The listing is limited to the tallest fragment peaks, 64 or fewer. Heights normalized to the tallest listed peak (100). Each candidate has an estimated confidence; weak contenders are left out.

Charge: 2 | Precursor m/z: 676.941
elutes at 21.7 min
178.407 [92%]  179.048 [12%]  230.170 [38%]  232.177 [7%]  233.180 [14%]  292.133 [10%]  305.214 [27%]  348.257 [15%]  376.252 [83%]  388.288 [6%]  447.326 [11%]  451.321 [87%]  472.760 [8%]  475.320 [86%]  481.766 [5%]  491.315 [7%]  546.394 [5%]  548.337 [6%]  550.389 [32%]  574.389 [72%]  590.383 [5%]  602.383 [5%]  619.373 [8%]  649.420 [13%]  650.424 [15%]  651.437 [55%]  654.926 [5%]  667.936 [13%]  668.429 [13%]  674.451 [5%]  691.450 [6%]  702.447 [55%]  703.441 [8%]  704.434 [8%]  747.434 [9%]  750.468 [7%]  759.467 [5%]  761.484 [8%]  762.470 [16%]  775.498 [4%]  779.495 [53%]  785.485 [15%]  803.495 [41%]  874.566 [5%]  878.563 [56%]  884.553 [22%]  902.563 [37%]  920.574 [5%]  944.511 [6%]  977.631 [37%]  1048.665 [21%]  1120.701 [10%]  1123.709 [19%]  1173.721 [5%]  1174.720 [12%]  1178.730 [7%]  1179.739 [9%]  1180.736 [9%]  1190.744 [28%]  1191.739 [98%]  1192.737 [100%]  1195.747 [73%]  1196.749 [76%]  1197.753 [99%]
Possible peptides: {"[TMTpro]-AVVQTVK[TMTpro]": "99%"}
Modifications: a TMTpro tag on the N-terminus and a TMTpro tag on K7; Chemical formula: C49[13C]14H111N11[15N]4O16; Matched intensity: 49%; Bond coverage: 6 of 6; Peptide ends: one end was not made by the enzyme
Matched peaks:
451.321	y1
475.320	b2
376.252	b1
574.389	b3
878.563	y5
702.447	b4
651.437	y3
779.495	y4
803.495	b5
977.631	y6
902.563	b6
550.389	y2
305.214	intact tag
884.553	b6-H2O
762.470	y4-NH3
785.485	b5-H2O
348.257	a1
667.936	p-H2O^2
668.429	p-NH3^2
447.326	a2
761.484	y4-H2O
674.451	a4
546.394	a3
874.566	a6
775.498	a5

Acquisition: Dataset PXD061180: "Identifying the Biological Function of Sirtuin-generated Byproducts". Species sampled: Homo sapiens. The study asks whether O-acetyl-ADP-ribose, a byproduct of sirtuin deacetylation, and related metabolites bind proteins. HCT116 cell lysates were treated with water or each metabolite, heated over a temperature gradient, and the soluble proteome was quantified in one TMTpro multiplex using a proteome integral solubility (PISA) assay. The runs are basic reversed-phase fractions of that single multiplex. Conditions of this sample: strain: HCT116; material: cell lysate; extract: soluble fraction after 48-58 °C heat gradient; multiplexed treatments: water control, O-acetyl-ADP-ribose, ADP-ribose, nicotinamide, NAD, AMP (1 mM each). The digestion used trypsin. Fragmentation: HCD; instrument: Orbitrap Fusion Lumos.